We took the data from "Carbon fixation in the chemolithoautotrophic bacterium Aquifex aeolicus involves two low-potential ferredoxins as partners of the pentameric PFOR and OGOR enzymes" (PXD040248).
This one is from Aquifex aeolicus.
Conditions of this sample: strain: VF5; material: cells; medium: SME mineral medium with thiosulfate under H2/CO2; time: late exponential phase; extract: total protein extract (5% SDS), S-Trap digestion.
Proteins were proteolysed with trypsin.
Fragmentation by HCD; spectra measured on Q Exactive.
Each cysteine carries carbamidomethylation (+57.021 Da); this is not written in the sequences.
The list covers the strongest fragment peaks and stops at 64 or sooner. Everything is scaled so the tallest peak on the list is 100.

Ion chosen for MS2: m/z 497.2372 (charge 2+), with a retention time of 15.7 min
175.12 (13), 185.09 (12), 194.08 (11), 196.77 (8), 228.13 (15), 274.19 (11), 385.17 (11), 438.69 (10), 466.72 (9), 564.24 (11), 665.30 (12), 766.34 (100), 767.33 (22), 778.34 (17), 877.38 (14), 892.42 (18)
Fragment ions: 175.12 (y1 +R), 564.24 (y4 +EEM), 665.30 (y5 +T), 766.34 (y6 +T), 228.13 (b2 +VQ), 877.38 (y7-NH3), 438.69 (y7-H2O²⁺)
Top hit: VQTTEEMR
How sure: secure, 99%
Alternative assignments: none
Elemental formula: C39H68N12O16S
Calculated mass: 992.4597 Da
Mass error: +0.2 ppm
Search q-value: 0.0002
Protein's organism: Aquifex aeolicus
Precursor neutral mass: 992.460 Da